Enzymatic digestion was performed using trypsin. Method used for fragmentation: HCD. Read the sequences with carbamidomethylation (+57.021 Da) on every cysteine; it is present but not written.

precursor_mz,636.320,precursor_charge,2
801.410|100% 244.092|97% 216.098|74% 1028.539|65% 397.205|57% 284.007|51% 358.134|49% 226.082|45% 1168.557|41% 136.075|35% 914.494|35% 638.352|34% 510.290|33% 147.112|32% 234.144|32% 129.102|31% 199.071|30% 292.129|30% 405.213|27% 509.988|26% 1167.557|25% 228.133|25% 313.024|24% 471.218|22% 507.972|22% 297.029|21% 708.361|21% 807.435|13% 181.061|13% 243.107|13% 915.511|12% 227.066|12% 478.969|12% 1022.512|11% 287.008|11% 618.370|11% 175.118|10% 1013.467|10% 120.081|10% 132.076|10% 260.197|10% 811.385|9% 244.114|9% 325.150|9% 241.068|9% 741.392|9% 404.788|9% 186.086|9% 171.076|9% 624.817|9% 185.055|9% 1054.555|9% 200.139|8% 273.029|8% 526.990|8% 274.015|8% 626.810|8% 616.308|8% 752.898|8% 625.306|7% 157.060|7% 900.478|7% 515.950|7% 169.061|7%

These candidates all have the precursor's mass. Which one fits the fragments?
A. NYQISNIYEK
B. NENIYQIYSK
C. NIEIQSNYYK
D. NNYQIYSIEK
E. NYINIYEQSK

Pick B, NENIYQIYSK. b and y ions matched to peaks: 1 for A, 11 for B, 2 for C, 1 for D and 2 for E.

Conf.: 90%
Peaks accounted for: [(129.102, "y(1)-H2O"), (136.075, "imm. Y"), (147.112, "y(1)"), (200.139, "int(NI-CO)"), (216.098, "a(2)"), (226.082, "b(2)-H2O"), (227.066, "b(2)-NH3"), (228.133, "int(NI)"), (234.144, "y(2)"), (244.092, "b(2)"), (292.129, "int(YQ)"), (358.134, "b(3)"), (397.205, "y(3)"), (405.213, "int(IYQ)"), (471.218, "b(4)"), (510.290, "y(4)"), (638.352, "y(5)"), (801.410, "y(6)"), (914.494, "y(7)"), (1028.539, "y(8)")]